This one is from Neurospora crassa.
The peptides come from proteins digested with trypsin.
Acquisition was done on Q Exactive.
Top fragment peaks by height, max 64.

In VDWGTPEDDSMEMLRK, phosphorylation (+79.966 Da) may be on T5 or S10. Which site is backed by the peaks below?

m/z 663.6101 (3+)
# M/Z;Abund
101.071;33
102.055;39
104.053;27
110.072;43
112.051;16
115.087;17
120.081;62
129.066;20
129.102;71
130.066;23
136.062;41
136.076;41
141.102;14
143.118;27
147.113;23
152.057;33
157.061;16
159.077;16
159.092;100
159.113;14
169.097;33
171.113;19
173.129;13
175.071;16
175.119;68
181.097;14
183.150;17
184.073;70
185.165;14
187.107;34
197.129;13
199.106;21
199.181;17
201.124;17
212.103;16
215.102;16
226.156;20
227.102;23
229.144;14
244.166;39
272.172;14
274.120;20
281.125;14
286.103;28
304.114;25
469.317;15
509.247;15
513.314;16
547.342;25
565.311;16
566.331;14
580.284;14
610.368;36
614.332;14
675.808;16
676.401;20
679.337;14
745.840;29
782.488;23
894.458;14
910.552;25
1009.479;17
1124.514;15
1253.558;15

Checked against y11(2+) at 675.808, y8 at 1009.479 and y9 at 1124.514: T5 fits, no fit for S10. The location is T5: VDWGT(ph)PEDDSMEMLRK.

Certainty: 99%
Peak identities: 147.113: y1 | 547.342: y4 | 894.458: y7 | 1009.479: y8 | 1124.514: y9 | 1253.558: y10 | 675.808: y11(2+) | 215.102: b2 | 129.102: y1-H2O | 745.840: y13-H3PO4(2+) | 187.107: a2 | 102.055: imm. E | 104.053: imm. M | 159.092: imm. W